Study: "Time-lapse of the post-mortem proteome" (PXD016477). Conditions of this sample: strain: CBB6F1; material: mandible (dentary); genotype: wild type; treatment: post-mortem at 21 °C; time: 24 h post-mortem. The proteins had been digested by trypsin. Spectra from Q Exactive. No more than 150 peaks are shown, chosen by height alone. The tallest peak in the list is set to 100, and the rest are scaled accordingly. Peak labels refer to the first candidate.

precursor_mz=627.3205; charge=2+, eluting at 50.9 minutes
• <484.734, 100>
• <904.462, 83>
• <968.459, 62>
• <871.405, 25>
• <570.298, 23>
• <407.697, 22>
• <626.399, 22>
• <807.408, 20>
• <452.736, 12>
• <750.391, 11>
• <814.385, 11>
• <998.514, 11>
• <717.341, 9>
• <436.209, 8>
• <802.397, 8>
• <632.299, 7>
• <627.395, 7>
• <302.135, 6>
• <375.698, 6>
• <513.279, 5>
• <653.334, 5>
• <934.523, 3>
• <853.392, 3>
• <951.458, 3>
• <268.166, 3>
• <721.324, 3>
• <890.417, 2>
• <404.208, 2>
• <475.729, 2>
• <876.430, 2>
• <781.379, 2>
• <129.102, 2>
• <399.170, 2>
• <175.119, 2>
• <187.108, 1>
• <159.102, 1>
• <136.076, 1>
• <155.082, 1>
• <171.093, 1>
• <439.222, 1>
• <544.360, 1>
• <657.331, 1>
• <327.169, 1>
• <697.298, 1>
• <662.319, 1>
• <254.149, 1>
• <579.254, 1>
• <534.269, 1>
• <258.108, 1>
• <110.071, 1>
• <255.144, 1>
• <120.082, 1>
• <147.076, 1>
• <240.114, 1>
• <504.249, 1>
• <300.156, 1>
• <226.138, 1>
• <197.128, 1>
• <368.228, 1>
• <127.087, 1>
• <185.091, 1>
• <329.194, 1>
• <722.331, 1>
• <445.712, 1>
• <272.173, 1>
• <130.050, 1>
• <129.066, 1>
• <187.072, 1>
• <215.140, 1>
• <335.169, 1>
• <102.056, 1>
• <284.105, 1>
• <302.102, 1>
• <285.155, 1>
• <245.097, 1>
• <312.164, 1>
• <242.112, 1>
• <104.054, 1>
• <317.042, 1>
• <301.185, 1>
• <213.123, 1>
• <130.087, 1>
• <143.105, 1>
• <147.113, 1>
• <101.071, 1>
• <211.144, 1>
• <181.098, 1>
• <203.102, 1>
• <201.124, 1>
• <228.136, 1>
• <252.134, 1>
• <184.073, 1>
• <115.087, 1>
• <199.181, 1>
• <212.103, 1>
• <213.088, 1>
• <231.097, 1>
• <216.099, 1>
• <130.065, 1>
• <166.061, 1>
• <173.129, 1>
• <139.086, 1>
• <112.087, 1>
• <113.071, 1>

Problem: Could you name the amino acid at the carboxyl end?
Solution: Arginine (R)

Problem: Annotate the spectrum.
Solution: y1 +R 175.12, y2 +P 272.17, y3 +G 329.19, y5 +PS 513.28, y6 +G 570.30, y7 +M[+15.9949] 717.34, y8 +P 814.39, y8^2 407.70, y9 +G 871.41, y9^2 436.21, y10 +P 968.46, y10^2 484.73, y11^2 +V 534.27, b2 +VS 187.11, y2-17 255.14, y3-17 312.16, y7-64 653.33, y8-64 750.39, y8-64^2 375.70, y9-64 807.41, y9-18 853.39, y9-64^2 404.21, y10-64 904.46, y10-64^2 452.74, y10-18^2 475.73, b3-18 268.17, internal-PG-28 127.09, internal-PG 155.08, internal-PS 185.09, internal-VP 197.13, internal-GPS 242.11, internal-PM[+15.9949] 245.10, internal-PGP 252.13, internal-VPG 254.15, internal-PGPM[+15.9949] 399.17, imm M 104.05, imm R-17 112.09

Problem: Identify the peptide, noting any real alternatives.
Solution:
#1 VSVPGPM[+15.9949]GPSGPR - 98%

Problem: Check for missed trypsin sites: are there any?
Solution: No missed sites.